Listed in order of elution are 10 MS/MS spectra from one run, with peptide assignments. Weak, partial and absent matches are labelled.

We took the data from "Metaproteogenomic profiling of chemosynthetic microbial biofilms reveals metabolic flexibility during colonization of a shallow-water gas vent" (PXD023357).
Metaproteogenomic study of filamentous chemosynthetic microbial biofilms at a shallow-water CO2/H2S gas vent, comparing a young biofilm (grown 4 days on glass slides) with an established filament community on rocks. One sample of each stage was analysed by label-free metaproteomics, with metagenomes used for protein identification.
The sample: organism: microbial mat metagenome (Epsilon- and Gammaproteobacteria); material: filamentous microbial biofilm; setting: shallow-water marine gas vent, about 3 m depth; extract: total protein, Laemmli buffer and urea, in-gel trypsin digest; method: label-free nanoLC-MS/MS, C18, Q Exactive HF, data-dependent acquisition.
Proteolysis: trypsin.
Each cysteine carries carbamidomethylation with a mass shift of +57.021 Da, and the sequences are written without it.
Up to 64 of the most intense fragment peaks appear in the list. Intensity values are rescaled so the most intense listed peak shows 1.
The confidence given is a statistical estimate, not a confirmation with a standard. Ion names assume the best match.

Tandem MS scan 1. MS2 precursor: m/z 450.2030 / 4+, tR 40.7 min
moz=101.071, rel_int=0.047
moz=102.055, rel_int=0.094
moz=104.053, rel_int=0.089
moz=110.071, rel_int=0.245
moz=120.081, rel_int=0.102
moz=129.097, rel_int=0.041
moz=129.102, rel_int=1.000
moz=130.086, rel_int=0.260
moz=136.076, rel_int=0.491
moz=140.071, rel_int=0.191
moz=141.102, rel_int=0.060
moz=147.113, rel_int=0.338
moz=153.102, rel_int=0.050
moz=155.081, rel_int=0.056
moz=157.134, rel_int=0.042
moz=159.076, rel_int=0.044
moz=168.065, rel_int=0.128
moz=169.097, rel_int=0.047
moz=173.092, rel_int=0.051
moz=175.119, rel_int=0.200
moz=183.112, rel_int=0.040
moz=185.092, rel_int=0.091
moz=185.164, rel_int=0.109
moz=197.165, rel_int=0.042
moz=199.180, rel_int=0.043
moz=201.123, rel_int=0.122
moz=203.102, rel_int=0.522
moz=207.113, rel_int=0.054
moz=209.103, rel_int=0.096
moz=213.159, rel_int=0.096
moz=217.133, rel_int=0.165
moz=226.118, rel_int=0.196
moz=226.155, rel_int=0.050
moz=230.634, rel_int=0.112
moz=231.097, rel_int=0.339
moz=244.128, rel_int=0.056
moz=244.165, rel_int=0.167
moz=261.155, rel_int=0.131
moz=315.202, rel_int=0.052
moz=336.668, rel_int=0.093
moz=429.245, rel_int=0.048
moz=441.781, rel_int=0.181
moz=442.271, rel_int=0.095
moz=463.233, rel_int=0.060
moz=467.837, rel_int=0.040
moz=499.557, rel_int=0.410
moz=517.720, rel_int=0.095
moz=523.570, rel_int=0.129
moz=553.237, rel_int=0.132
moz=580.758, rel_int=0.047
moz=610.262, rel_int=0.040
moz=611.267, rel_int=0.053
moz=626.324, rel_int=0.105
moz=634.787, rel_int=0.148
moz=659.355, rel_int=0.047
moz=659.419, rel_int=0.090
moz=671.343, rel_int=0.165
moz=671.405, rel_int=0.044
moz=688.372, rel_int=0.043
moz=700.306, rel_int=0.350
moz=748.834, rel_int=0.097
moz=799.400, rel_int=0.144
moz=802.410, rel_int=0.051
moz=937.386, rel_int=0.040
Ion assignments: none
Peptide call: no peptide assigned
Observed mass: 1796.783 Da

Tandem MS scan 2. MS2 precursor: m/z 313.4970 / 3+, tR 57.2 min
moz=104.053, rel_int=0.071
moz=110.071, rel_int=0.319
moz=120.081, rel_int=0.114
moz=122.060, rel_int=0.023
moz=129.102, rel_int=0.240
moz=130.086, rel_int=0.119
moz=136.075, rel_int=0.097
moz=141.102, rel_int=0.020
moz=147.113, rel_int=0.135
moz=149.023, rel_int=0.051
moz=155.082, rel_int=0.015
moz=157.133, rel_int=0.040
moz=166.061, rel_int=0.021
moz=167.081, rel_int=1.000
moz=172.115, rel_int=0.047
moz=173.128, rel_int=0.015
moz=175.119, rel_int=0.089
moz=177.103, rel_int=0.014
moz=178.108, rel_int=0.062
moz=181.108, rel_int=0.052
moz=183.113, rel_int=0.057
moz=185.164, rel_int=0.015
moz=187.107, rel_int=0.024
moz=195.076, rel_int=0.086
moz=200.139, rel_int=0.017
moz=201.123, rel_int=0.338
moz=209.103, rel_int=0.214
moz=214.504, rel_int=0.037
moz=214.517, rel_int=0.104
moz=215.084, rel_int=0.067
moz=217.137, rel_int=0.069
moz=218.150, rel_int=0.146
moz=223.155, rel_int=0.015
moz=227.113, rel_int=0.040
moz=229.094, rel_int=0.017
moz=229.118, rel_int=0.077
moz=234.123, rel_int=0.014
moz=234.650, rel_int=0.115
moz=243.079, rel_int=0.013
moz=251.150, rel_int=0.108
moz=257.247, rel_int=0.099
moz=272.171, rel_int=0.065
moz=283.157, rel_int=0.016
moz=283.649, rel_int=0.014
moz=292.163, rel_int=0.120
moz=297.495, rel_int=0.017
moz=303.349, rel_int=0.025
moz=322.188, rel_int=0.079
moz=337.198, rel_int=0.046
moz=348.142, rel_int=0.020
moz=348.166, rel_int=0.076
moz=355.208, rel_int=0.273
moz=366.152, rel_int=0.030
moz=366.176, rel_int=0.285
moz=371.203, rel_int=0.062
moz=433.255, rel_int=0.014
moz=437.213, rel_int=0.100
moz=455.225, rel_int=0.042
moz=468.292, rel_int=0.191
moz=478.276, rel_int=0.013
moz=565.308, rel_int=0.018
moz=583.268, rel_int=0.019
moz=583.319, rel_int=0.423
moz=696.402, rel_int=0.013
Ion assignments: 104.053 imm. M; 110.071 imm. H; 129.102 y1-H2O; 130.086 y1-NH3; 147.113 y1; 215.084 a2; 234.650 y4++; 243.079 b2; 283.157 y5-H2O++; 283.649 y5-NH3++; 292.163 y5++; 322.188 internal AHL; 437.213 internal LDAH; 468.292 y4; 565.308 y5-H2O; 583.319 y5; 696.402 y6
Peptide call: [Gln->pyro-Glu]-QMLDAHLK (fair)
Observed mass: 937.469 Da

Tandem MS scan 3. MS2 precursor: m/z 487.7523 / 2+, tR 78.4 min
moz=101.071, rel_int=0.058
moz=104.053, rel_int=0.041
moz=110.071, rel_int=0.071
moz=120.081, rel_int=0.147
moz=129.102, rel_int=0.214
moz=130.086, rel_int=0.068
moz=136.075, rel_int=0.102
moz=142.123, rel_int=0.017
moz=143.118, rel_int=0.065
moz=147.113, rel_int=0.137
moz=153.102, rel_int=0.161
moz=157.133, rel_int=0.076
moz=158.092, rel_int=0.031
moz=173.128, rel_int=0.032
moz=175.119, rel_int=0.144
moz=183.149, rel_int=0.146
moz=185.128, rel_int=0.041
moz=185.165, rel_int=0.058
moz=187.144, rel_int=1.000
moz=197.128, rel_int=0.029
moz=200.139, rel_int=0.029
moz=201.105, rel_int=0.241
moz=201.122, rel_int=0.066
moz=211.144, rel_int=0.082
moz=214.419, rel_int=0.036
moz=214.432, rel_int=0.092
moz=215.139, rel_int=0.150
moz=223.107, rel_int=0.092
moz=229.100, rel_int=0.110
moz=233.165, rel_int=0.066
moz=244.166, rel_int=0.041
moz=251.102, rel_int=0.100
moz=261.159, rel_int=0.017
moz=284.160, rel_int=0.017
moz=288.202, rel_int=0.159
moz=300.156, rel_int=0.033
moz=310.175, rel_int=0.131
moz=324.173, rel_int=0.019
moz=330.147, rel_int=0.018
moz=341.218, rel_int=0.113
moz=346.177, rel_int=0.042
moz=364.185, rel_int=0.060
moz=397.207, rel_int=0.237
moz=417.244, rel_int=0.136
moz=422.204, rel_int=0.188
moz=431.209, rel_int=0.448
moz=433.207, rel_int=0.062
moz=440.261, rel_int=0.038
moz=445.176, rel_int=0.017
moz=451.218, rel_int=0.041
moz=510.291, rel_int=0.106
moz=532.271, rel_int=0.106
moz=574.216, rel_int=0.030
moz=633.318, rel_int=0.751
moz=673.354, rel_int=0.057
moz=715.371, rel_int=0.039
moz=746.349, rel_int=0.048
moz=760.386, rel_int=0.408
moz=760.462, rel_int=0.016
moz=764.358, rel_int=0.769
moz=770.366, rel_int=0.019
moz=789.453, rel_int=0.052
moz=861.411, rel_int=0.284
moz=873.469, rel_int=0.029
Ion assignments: 104.053 imm. M; 158.092 y1-NH3; 175.119 y1; 183.149 a2; 201.105 internal PM-CO; 211.144 b2; 229.100 internal PM; 288.202 y2; 324.173 b3-H2O; 330.147 internal PMT; 417.244 y3; 422.204 y7-H2O++; 431.209 y7++; 445.176 internal PMTD; 532.271 y4; 574.216 internal PMTDE; 633.318 y5; 746.349 y6-H2O; 764.358 y6; 861.411 y7
Peptide call: LPMTDELR (firm)
Observed mass: 973.490 Da

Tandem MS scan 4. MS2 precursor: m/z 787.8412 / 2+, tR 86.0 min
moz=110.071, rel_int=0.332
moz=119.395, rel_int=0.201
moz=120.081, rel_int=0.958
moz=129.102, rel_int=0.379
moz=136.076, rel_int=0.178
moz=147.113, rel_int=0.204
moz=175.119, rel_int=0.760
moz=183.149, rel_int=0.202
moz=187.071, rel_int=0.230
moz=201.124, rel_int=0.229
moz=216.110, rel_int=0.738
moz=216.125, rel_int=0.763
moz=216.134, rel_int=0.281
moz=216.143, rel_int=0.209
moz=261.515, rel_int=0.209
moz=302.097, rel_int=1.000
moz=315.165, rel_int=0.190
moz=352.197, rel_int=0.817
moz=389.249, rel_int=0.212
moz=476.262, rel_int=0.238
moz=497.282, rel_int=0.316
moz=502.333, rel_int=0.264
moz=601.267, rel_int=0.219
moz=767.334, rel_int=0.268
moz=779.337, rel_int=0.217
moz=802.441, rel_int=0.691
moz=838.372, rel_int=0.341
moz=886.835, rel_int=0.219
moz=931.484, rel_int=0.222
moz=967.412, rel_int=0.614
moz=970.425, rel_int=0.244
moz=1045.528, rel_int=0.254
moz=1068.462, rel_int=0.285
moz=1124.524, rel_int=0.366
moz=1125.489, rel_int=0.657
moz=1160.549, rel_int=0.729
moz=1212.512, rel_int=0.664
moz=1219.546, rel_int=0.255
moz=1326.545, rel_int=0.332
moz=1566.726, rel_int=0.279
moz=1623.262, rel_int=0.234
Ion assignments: 120.081 imm. F; 175.119 y1; 476.262 y4; 767.334 y6; 779.337 prec-NH3++; 838.372 y7; 967.412 y8; 1068.462 y9; 1125.489 y10; 1212.512 y11; 1326.545 y12
Peptide call: FTNSGTEACMGMLR (tentative); alternatively FTNSGTEACMGMIR (tentative)
Observed mass: 1573.668 Da

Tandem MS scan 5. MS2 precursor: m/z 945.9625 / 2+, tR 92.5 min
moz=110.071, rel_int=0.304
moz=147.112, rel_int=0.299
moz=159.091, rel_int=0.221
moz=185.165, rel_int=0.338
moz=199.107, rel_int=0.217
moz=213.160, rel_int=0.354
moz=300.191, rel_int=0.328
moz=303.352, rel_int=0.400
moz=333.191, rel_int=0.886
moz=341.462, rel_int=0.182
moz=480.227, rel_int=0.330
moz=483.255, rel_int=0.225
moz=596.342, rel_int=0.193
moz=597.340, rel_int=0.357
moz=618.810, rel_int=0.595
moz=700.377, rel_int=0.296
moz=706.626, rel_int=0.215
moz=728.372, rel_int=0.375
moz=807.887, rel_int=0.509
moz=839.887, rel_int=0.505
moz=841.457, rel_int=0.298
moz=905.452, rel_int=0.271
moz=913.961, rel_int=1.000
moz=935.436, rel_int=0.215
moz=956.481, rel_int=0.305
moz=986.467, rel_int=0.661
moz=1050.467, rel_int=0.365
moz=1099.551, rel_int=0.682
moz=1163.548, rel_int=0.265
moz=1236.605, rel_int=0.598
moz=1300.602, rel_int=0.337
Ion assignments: none
Peptide call: not identified
Observed mass: 1889.910 Da

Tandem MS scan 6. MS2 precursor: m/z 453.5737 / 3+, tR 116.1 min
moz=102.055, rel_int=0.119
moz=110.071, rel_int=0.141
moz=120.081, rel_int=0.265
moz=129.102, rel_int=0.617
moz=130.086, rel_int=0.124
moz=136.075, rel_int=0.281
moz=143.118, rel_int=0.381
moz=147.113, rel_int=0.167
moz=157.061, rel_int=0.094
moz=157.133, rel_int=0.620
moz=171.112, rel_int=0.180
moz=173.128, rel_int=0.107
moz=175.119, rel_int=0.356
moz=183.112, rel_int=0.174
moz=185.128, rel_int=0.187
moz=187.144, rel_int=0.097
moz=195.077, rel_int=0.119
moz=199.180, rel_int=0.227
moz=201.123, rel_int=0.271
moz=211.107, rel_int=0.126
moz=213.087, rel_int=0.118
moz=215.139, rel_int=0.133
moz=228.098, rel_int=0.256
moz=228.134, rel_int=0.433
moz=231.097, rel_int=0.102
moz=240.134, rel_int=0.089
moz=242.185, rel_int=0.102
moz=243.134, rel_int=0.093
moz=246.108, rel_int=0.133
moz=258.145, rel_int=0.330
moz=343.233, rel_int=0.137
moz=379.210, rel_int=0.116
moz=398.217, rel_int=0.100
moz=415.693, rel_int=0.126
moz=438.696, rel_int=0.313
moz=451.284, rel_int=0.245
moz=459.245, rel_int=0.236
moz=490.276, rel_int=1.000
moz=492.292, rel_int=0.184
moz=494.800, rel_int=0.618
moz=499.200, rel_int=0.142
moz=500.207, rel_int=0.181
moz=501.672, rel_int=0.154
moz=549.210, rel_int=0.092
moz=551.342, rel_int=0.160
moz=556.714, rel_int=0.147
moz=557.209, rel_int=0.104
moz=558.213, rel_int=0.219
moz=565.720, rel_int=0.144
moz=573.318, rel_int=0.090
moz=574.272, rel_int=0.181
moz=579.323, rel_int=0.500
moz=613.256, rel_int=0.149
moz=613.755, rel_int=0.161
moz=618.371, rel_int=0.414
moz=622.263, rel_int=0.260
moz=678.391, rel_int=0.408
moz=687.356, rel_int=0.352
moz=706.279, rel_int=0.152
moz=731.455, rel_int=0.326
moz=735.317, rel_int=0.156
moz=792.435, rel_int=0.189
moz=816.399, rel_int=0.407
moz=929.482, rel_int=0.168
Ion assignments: 102.055 imm. E; 110.071 imm. H; 120.081 imm. F; 157.133 a2; 175.119 y1; 185.128 b2; 459.245 y3; 574.272 y4; 687.356 y5; 816.399 y6; 929.482 y7
Peptide call: ALSSALELDFHR (firm)
Observed mass: 1357.699 Da

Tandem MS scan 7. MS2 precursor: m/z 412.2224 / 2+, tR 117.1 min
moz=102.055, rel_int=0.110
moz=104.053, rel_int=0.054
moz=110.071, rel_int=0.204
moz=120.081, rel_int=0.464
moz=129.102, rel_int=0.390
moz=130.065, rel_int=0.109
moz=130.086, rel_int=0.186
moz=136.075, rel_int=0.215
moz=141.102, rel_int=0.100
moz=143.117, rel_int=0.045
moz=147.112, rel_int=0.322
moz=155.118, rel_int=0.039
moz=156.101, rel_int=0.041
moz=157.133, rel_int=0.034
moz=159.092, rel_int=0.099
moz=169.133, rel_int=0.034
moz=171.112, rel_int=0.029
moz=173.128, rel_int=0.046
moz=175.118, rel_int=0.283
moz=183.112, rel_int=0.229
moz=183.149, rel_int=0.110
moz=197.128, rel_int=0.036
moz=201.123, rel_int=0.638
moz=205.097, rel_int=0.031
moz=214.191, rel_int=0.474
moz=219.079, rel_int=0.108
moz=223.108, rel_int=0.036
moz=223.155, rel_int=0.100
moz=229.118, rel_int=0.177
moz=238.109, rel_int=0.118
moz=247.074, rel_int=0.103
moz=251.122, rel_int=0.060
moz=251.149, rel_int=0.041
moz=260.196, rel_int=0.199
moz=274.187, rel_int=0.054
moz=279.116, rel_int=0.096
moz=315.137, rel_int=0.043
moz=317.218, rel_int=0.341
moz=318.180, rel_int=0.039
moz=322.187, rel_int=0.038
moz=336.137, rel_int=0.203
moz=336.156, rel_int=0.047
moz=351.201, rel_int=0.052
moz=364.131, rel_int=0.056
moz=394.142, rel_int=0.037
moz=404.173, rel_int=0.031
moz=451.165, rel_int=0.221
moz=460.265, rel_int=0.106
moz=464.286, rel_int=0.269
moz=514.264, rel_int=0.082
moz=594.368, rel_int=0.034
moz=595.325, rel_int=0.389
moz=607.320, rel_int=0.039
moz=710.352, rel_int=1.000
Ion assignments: 104.053 imm. M; 120.081 imm. F; 129.102 y1-H2O; 130.086 y1-NH3; 143.117 internal GI-CO; 147.112 y1; 171.112 internal GI; 201.123 a2; 205.097 internal FG; 219.079 internal DM-CO; 229.118 b2; 247.074 internal DM; 251.122 internal MF-CO; 260.196 y2; 279.116 internal MF; 317.218 y3; 318.180 internal FGI; 336.137 internal MFG; 394.142 internal DMF; 451.165 internal DMFG; 464.286 y4; 595.325 y5; 710.352 y6
Peptide call: IDMFGIK (firm)
Observed mass: 822.430 Da

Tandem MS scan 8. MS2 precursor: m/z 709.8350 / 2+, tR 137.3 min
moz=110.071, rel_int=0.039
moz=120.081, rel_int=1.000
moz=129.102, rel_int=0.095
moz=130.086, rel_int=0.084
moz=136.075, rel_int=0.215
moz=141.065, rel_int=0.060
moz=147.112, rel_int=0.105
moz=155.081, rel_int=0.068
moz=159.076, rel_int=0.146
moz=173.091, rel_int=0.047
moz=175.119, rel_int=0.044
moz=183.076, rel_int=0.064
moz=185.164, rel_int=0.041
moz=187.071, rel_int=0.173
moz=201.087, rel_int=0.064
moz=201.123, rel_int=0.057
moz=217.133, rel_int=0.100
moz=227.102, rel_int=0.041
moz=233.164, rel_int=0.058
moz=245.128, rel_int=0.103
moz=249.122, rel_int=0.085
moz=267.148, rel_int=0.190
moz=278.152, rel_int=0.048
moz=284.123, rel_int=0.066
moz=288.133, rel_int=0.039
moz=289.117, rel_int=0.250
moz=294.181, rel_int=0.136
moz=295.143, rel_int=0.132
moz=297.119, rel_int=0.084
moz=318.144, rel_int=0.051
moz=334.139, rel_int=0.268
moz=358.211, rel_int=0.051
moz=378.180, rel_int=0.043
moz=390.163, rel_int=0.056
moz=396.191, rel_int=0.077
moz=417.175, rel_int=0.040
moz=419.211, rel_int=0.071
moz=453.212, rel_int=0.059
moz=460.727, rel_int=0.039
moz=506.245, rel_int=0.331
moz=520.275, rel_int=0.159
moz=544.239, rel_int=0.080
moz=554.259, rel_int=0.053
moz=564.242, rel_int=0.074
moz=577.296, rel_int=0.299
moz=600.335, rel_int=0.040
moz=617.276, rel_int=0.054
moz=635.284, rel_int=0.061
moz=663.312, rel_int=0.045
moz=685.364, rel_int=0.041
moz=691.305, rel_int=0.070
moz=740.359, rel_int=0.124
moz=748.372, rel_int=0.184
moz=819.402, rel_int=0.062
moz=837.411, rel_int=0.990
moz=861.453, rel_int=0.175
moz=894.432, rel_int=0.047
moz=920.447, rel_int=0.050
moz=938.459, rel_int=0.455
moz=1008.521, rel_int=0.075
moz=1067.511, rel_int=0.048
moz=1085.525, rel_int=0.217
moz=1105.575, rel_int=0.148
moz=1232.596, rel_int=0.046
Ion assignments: none
Peptide call: none found
Observed mass: 1417.655 Da

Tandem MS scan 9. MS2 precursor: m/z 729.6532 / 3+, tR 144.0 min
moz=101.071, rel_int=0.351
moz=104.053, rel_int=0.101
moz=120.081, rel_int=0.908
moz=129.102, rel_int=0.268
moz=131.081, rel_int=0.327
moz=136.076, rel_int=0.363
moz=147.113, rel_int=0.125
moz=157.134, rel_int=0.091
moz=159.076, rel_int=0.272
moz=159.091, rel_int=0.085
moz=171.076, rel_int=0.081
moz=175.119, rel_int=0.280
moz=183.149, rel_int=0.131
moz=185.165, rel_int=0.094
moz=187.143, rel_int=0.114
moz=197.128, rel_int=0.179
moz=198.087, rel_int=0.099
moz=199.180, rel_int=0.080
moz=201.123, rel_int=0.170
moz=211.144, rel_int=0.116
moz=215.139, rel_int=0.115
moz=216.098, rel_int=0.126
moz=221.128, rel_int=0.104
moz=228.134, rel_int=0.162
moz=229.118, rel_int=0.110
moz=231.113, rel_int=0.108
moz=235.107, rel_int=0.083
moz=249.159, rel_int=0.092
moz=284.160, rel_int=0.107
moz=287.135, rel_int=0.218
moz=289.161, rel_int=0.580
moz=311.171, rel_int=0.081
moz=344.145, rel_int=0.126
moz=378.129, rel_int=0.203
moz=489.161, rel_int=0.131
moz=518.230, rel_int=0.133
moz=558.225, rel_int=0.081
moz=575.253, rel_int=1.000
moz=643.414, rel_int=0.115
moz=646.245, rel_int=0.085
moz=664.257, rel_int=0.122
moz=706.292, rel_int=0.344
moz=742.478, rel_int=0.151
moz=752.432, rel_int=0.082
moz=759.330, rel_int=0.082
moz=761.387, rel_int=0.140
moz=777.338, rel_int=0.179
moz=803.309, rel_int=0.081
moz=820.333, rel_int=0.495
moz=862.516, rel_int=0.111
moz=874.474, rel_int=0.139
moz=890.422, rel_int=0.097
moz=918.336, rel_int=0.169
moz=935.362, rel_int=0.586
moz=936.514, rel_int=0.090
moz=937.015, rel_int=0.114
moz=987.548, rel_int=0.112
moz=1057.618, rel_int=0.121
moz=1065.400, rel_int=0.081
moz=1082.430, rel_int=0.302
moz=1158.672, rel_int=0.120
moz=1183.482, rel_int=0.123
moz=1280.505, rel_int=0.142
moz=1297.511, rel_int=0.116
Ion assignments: none
Peptide call: none found
Observed mass: 2185.938 Da

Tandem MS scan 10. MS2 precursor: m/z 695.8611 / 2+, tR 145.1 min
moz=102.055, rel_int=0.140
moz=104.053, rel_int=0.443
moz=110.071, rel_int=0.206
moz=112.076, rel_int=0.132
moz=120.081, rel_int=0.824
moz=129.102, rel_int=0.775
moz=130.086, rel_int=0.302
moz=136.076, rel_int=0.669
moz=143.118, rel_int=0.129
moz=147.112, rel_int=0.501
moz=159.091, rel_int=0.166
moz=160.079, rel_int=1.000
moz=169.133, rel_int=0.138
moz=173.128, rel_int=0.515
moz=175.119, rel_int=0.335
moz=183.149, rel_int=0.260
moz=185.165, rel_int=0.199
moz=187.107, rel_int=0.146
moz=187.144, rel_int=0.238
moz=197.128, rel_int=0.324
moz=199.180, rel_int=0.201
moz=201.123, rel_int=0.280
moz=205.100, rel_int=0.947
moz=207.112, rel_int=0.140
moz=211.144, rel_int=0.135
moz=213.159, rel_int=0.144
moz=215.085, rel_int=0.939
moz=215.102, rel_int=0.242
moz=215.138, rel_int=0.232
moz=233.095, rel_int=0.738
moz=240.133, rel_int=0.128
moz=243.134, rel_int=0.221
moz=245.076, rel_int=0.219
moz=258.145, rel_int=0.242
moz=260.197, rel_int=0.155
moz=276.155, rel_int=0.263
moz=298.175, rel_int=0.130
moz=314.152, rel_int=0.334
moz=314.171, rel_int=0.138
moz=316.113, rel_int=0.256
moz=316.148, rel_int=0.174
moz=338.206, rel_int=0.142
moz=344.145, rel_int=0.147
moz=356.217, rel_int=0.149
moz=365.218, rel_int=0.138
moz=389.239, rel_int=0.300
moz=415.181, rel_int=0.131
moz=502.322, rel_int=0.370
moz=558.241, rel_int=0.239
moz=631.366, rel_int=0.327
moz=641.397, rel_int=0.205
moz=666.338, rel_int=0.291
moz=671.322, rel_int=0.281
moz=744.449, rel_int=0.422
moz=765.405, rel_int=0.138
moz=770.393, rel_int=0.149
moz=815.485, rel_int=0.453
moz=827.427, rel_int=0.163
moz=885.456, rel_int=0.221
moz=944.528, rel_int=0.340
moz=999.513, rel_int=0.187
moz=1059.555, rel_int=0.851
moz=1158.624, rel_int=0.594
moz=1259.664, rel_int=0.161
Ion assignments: 102.055 imm. E; 104.053 imm. M; 129.102 y1-H2O; 130.086 y1-NH3; 147.112 y1; 173.128 internal TV-CO; 187.107 internal VD-CO; 201.123 internal TV; 205.100 a2; 215.085 b2-H2O; 215.102 internal VD; 215.138 internal IE-CO; 233.095 b2; 243.134 internal IE; 245.076 internal DE; 258.145 y2-H2O; 276.155 y2; 314.152 b3-H2O; 314.171 internal EAI; 316.113 internal DEA; 316.148 internal TVD; 338.206 internal IEL-H2O; 344.145 internal VDE; 356.217 internal IEL; 389.239 y3; 415.181 internal VDEA; 502.322 y4; 631.366 y5; 744.449 y6; 815.485 y7; 944.528 y8; 1059.555 y9; 1158.624 y10; 1259.664 y11
Peptide call: MTVDEAIELIEK (firm)
Observed mass: 1389.708 Da